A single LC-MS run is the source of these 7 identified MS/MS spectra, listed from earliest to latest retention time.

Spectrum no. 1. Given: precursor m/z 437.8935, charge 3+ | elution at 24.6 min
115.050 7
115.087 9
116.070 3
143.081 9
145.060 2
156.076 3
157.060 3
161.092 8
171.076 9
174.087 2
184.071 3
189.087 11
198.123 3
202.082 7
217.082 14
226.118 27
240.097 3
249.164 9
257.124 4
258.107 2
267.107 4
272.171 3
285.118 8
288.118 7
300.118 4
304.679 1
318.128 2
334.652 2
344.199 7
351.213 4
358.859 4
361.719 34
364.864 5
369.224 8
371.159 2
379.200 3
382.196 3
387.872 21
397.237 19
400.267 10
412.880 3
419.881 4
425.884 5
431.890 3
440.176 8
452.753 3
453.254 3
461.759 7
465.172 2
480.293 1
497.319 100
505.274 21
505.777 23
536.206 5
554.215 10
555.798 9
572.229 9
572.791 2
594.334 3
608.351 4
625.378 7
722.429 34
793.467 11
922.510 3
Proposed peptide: GGSTSEAPQPPRK, probability 99%
Intensity explained: 76%
From protein: Mortality factor 4-like protein 2 (MORF4L2, Q15014)
Residues whose order the peaks leave open: P11-K13
Peak labels: 497.319 -> y4, 722.429 -> y6, 361.719 -> y6^2, 226.118 -> int. PQ, 505.777 -> y9^2 M+1, 505.274 -> y9^2, 397.237 -> y7^2, 217.082 -> int. SE, 189.087 -> int. ST, 793.467 -> y7, 400.267 -> y3, 555.798 -> y10^2, 249.164 -> y4^2, 572.229 -> b7-H2O, 171.076 -> int. ST-H2O, 285.118 -> b4-H2O, 161.092 -> int. ST-CO, 202.082 -> b3, 625.378 -> y5, 461.759 -> y8^2, 288.118 -> int. SEA, 115.050 -> b2, 351.213 -> int. PPR, 300.118 -> int. TSE-H2O, 608.351 -> y5-NH3, 184.071 -> b3-H2O, 431.890 -> p-H2O^3, 198.123 -> int. PQ-CO, 453.254 -> y8-H2O^2 M+1, 922.510 -> y8, 452.753 -> y8-H2O^2, 318.128 -> int. TSE, 145.060 -> int. GS, 174.087 -> a3, 480.293 -> y4-NH3, 304.679 -> y5-NH3^2

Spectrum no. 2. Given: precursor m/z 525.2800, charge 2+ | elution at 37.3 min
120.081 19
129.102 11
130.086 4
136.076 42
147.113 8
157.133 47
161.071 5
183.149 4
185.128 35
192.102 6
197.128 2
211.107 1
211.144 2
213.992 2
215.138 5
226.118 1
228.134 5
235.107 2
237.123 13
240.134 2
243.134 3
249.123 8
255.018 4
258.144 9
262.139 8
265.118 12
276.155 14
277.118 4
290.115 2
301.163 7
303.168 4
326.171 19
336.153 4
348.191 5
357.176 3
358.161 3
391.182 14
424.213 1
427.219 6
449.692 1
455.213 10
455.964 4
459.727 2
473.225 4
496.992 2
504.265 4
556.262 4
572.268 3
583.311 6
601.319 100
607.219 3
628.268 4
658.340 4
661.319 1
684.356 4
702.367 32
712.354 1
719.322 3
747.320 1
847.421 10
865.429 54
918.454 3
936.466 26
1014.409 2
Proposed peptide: LAYTPLDEK, probability 99%
Intensity explained: 81%
Residues whose order the peaks leave open: none
Peak labels: 601.319 -> y5, 865.429 -> y7, 157.133 -> a2, 136.076 -> immonium Y, 185.128 -> b2, 702.367 -> y6, 936.466 -> y8, 326.171 -> int. PLD, 276.155 -> y2, 391.182 -> y3, 237.123 -> int. YT-CO, 265.118 -> int. YT, 129.102 -> y1-H2O, 847.421 -> y7-H2O, 455.213 -> int. PLDE, 258.144 -> y2-H2O, 147.113 -> y1, 301.163 -> y5^2, 427.219 -> int. TPLD, 583.311 -> y5-H2O, 348.191 -> b3, 130.086 -> y1-NH3, 684.356 -> y6-H2O, 504.265 -> y4, 336.153 -> int. AYT, 183.149 -> int. PL-CO, 358.161 -> int. LDE, 918.454 -> y8-H2O, 235.107 -> int. AY, 459.727 -> y8-H2O^2, 211.144 -> int. PL, 424.213 -> y7-H2O^2

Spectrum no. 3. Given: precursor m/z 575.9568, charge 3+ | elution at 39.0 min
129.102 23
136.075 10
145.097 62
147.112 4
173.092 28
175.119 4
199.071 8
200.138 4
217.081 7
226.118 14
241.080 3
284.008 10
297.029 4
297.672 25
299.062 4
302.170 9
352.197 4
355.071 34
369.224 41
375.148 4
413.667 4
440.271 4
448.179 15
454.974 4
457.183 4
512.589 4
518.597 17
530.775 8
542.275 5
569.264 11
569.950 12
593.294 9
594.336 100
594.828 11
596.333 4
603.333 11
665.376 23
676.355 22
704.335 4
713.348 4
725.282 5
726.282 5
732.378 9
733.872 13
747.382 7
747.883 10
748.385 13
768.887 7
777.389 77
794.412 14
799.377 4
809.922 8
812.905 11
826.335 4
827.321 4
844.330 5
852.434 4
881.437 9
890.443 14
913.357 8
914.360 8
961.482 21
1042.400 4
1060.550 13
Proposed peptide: TASDYKVASAEYHRK, probability 99%
Intensity explained: 45%
From protein: Mortality factor 4-like protein 2 (MORF4L2, Q15014)
Residues whose order the peaks leave open: S9-A10, H13-R14
Peak labels: 777.389 -> y13^2, 145.097 -> a2, 173.092 -> b2, 129.102 -> y1-H2O, 676.355 -> y11^2, 961.482 -> y8, 518.597 -> y13^3, 890.443 -> y7, 733.872 -> y12^2, 1060.550 -> y9, 569.950 -> p-H2O^3, 603.333 -> y4, 594.828 -> y10^2, 812.905 -> y14^2, 136.075 -> immonium Y, 732.378 -> y5, 302.170 -> y4^2, 530.775 -> y9^2, 542.275 -> y14^3, 440.271 -> y3, 147.112 -> y1, 375.148 -> b4

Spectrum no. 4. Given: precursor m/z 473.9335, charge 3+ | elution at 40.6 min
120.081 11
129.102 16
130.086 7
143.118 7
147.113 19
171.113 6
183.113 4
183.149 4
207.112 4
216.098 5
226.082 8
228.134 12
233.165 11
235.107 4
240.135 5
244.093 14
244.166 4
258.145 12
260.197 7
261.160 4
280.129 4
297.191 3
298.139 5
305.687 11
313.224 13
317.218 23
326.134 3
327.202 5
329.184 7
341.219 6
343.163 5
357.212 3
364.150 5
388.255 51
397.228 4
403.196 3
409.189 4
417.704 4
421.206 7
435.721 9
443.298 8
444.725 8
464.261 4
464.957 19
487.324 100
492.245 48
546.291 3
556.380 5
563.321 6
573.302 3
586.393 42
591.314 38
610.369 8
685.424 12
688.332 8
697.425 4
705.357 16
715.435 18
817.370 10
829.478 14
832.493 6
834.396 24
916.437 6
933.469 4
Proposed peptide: KEYAVNEVVAGIK, probability 99%
Intensity explained: 78%
Residues whose order the peaks leave open: K1-E2
Peak labels: 487.324 -> y5, 388.255 -> y4, 492.245 -> b4, 586.393 -> y6, 591.314 -> b5, 834.396 -> b7, 317.218 -> y3, 147.113 -> y1, 715.435 -> y7, 129.102 -> y1-H2O, 705.357 -> b6, 244.093 -> int. NE, 829.478 -> y8, 228.134 -> int. VAG, 258.145 -> b2, 817.370 -> b7-NH3, 688.332 -> b6-NH3, 226.082 -> int. NE-H2O, 143.118 -> int. AV-CO, 130.086 -> y1-NH3, 421.206 -> b3, 260.197 -> y2, 341.219 -> int. VAGI, 916.437 -> b8-NH3, 563.321 -> a5, 171.113 -> int. AV, 240.135 -> b2-H2O, 327.202 -> int. VVAG, 216.098 -> int. NE-CO, 364.150 -> int. EYA, 343.163 -> int. VNE, 244.166 -> y5^2, 417.704 -> b7^2, 933.469 -> b8, 697.425 -> y7-H2O, 409.189 -> b7-NH3^2, 235.107 -> int. YA, 207.112 -> int. YA-CO, 403.196 -> b3-H2O, 573.302 -> b5-H2O

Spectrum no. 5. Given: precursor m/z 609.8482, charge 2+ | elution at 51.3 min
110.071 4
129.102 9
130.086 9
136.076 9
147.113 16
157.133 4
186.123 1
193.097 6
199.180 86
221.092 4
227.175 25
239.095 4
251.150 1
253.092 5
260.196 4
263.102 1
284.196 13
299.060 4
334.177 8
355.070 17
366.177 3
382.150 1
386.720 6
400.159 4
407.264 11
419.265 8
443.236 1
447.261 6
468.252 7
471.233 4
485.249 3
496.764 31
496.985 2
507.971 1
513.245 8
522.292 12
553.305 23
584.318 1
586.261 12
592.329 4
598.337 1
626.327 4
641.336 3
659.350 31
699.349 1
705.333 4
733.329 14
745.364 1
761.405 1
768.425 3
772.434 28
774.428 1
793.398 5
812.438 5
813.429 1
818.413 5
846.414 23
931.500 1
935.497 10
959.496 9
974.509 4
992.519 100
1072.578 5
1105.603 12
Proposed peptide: LLGYLHDFLK, probability 99%
Intensity explained: 81%
From protein: Mortality factor 4-like protein 2 (MORF4L2, Q15014)
Residues whose order the peaks leave open: none
Peak labels: 992.519 -> y8, 199.180 -> a2, 659.350 -> y5, 496.764 -> y8^2, 772.434 -> y6, 227.175 -> b2, 553.305 -> y9^2, 147.113 -> y1, 284.196 -> b3, 1105.603 -> y9, 522.292 -> y4, 407.264 -> y3, 935.497 -> y7, 959.496 -> b8, 136.076 -> immonium Y, 129.102 -> y1-H2O, 130.086 -> y1-NH3, 419.265 -> a4, 513.245 -> int. LHDF, 334.177 -> int. LGY, 468.252 -> y7^2, 386.720 -> y6^2, 447.261 -> b4, 193.097 -> int. GY-CO, 253.092 -> int. HD, 1072.578 -> b9, 110.071 -> immonium H, 221.092 -> int. GY, 974.509 -> y8-H2O, 471.233 -> int. GYLH, 260.196 -> y2, 400.159 -> int. HDF, 366.177 -> int. LHD, 641.336 -> y5-H2O, 263.102 -> int. DF, 251.150 -> int. LH, 931.500 -> a8

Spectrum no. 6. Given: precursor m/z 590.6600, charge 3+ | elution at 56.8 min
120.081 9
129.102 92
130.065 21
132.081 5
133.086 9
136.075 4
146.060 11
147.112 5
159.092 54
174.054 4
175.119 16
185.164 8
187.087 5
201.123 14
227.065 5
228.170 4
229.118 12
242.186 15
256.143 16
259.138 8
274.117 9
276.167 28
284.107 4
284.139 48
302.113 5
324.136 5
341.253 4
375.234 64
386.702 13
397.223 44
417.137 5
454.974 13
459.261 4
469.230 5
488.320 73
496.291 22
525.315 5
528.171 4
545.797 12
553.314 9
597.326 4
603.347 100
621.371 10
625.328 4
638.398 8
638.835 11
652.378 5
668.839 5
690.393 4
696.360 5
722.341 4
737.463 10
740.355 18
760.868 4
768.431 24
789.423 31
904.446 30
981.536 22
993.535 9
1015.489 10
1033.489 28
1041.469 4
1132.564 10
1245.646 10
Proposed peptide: LKPWLVEDWDLVTR, probability 99%
Intensity explained: 69%
From protein: Mortality factor 4-like protein 2 (MORF4L2, Q15014)
Residues whose order the peaks leave open: L1-K2, P3-W4
Peak labels: 603.347 -> y5, 488.320 -> y4, 375.234 -> y3, 159.092 -> immonium W, 284.139 -> int. PW, 397.223 -> int. PWL, 789.423 -> y6, 904.446 -> y7, 276.167 -> y2, 1033.489 -> y8, 981.536 -> b8, 496.291 -> int. PWLV, 740.355 -> int. PWLVED, 256.143 -> int. PW-CO, 175.119 -> y1, 242.186 -> b2, 201.123 -> int. VT, 386.702 -> y6-NH3^2, 229.118 -> int. VE, 737.463 -> b6, 621.371 -> b5-NH3, 1245.646 -> y10, 1015.489 -> y8-H2O, 1132.564 -> y9, 274.117 -> int. DW-CO, 259.138 -> y2-NH3, 638.398 -> b5, 417.137 -> int. DWD, 525.315 -> b4, 302.113 -> int. DW

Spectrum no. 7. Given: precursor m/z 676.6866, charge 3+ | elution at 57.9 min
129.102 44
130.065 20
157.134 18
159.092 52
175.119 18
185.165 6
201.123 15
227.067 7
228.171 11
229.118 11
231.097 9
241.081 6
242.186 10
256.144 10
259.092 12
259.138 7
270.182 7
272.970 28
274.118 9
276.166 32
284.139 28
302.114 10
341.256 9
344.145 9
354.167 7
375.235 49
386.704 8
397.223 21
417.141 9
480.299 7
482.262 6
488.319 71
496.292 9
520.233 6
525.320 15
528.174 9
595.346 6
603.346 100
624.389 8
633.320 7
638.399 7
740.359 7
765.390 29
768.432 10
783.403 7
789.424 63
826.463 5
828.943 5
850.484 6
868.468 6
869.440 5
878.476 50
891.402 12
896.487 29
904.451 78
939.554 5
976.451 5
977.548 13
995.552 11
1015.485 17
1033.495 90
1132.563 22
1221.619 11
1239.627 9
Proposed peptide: EELKPWLVEDWDLVTR, probability 99%
Intensity explained: 79%
From protein: Mortality factor 4-like protein 2 (MORF4L2, Q15014)
Residues whose order the peaks leave open: K4-W6
Peak labels: 603.346 -> y5, 1033.495 -> y8, 904.451 -> y7, 488.319 -> y4, 789.424 -> y6, 159.092 -> immonium W, 878.476 -> b7-H2O, 375.235 -> y3, 276.166 -> y2, 765.390 -> b6-H2O, 896.487 -> b7, 284.139 -> int. PW, 1132.563 -> y9, 397.223 -> int. PWL, 175.119 -> y1, 1015.485 -> y8-H2O, 201.123 -> int. VT, 525.320 -> int. LKPW, 977.548 -> b8-H2O, 259.092 -> b2, 229.118 -> int. VE, 995.552 -> b8, 1221.619 -> b10-H2O, 302.114 -> int. DW, 242.186 -> int. LK, 256.144 -> int. PW-CO, 344.145 -> int. VED, 496.292 -> int. PWLV, 417.141 -> int. DWD, 1239.627 -> b10, 274.118 -> int. DW-CO, 231.097 -> a2, 386.704 -> y6-NH3^2, 783.403 -> b6, 740.359 -> int. PWLVED, 259.138 -> y2-NH3, 354.167 -> b3-H2O, 241.081 -> b2-H2O, 482.262 -> b4-H2O, 828.943 -> y13^2

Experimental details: Derived from Homo sapiens. The technique used to fragment the peptides was HCD.